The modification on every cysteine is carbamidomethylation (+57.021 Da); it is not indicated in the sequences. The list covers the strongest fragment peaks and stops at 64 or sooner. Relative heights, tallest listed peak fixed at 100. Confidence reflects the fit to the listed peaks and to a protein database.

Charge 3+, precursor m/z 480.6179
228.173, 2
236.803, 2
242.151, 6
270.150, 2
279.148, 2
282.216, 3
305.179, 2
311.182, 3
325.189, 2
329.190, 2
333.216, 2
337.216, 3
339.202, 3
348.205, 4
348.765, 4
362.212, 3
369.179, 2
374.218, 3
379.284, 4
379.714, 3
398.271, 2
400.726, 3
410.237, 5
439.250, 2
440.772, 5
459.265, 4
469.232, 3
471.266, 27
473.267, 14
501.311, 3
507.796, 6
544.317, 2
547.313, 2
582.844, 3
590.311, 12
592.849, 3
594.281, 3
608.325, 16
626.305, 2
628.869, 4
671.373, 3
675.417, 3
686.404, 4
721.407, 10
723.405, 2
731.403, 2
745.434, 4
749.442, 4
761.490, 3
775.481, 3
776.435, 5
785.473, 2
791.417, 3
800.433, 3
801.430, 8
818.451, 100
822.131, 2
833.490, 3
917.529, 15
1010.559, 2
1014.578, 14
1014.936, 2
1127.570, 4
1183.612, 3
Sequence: AIAGLPVPLHPGAAR
Reliability: 0.99
Molecular formula: C66H110N20O16
Calculated monoisotopic mass: 1438.8409 Da
Explained intensity: 58%
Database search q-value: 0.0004
Measured neutral mass: 1438.832 Da
Labelled peaks:
a3	228.17
internal IAG	242.15
internal AGLP	339.20
internal PLH	348.21
y4	374.22
y9 2+	459.27
y5	471.27
y10 2+	507.80
y12 2+	592.85
y6	608.33
y7	721.41
y8-NH3	801.43
y8	818.45
y9	917.53
y10	1014.58

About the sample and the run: The protease here was trypsin. Acquired on timsTOF Pro.